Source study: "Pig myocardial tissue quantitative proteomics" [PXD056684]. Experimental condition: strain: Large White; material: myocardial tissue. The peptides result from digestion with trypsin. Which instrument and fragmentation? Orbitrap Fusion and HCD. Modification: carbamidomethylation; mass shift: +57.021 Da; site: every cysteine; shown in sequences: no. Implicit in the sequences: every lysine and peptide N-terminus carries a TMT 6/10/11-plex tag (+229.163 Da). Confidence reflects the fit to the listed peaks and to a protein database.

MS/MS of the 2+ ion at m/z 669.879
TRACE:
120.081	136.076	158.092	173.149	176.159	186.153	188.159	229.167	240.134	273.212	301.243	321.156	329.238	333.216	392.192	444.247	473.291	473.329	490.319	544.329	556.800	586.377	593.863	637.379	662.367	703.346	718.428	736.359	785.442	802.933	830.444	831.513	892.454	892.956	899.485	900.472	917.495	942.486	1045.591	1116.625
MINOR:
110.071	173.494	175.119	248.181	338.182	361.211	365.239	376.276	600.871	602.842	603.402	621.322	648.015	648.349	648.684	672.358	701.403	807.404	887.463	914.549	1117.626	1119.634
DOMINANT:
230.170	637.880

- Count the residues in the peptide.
  Residue count: 7.

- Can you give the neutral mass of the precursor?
  M = (m/z − 1.00728) × 2 = 1337.743 Da.

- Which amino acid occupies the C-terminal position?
  The residue is lysine (K).

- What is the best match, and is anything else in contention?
  MM(ox)LDLNK (prob. 0.98)

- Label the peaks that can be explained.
  376.276 y1; 490.319 y2; 603.402 y3; 718.428 y4; 831.513 y5; 361.211 b1; 736.359 b4; 473.291 y2-NH3; 586.377 y3-NH3; 701.403 y4-NH3; 914.549 y6-CH4SO; 444.247 b2-CH4SO; 672.358 b4-CH4SO; 785.442 b5-CH4SO; 899.485 b6-CH4SO; 333.216 a1; 637.880 parent-CH4SO²⁺; 230.170 intact tag

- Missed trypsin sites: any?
  No missed cleavages.

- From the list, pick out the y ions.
  y1, y2, y3, y4 and y5.

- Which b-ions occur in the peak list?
  b1 and b4.

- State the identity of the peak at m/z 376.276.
  What appears at m/z 376.276 is y1, namely the last residue (K), charge 1+.